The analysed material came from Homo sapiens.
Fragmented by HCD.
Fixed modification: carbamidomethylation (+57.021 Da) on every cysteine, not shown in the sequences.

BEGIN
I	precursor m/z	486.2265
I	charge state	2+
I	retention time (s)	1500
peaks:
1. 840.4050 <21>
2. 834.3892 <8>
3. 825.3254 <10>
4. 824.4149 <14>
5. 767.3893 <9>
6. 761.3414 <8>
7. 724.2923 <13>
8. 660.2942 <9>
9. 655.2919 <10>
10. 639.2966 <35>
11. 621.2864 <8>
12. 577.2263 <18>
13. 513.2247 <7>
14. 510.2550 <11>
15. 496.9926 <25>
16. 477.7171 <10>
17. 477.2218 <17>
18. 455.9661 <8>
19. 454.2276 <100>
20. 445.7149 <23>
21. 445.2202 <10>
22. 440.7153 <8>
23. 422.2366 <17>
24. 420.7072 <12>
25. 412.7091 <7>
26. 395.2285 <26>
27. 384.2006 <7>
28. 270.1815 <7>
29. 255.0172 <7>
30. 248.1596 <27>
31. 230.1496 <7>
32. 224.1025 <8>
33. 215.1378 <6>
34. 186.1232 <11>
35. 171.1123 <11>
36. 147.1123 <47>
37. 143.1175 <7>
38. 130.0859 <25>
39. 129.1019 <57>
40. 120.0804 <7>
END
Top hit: M(ox)GKEDFTK 0.99
Calculated mass: 970.4430 Da | Precursor error: -4.7 ppm | Bond coverage: 7 of 7 | Source protein: Dihydropyrimidinase-related protein 5 (DPYSL5, Q9BPU6) | Position in protein: 336-343
Peaks accounted for: y1+ = 147.1123; y2+ = 248.1596; y3+ = 395.2285; y4+ = 510.2550; y5+ = 639.2966; y6+ = 767.3893; y6++ = 384.2006; y7+ = 824.4149; y7++ = 412.7091; b5+ = 577.2263; b6+ = 724.2923; y1-H2O+ = 129.1019; y1-NH3+ = 130.0859; y2-H2O+ = 230.1496; y5-H2O+ = 621.2864; b5-CH4SO+ = 513.2247; b6-CH4SO+ = 660.2942; b7-CH4SO+ = 761.3414; precursor-CH4SO++ = 454.2276; precursor-H2O++ = 477.2218; precursor-NH3++ = 477.7171; int. GK = 186.1232; immonium F = 120.0804